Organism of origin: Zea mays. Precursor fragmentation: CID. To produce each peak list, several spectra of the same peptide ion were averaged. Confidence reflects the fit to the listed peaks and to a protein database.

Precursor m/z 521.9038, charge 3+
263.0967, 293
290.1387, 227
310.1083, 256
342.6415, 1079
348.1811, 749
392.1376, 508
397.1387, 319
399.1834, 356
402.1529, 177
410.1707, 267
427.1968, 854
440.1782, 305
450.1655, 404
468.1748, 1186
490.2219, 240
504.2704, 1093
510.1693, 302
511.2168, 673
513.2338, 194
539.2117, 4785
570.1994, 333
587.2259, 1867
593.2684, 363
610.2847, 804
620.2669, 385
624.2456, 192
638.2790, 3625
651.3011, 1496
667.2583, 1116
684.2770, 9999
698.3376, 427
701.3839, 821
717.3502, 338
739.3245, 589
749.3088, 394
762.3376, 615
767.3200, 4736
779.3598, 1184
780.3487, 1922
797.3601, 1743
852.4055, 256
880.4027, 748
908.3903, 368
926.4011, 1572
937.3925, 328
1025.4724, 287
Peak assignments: 290.1387 -> y2 | 310.1083 -> b3 | 342.6415 -> y5(2+) | 397.1387 -> b4 | 399.1834 -> y6(2+) | 410.1707 -> y3-NH3 | 427.1968 -> y3 | 440.1782 -> a5 | 450.1655 -> b5-H2O | 468.1748 -> b5 | 510.1693 -> internal PC(+57.02)HD | 511.2168 -> a6 | 513.2338 -> y8(2+) | 539.2117 -> b6 | 570.1994 -> y4-NH3 | 587.2259 -> y4 | 610.2847 -> a7 | 620.2669 -> b7-H2O | 638.2790 -> b7 | 667.2583 -> y5-NH3 | 684.2770 -> y5 | 739.3245 -> a8 | 749.3088 -> b8-H2O | 767.3200 -> b8 | 797.3601 -> y6 | 852.4055 -> a9 | 880.4027 -> b9 | 908.3903 -> y7-H2O | 926.4011 -> y7 | 1025.4724 -> y8
Possible peptides:
  HGDSAAVELPC(+57.02)HDR - 0.99
Modifications: carbamidomethylation on C11
Calculated mass: 1562.6896 Da
Bond coverage: 10 of 13
Order not shown by the fragments: H1-D3, D13-R14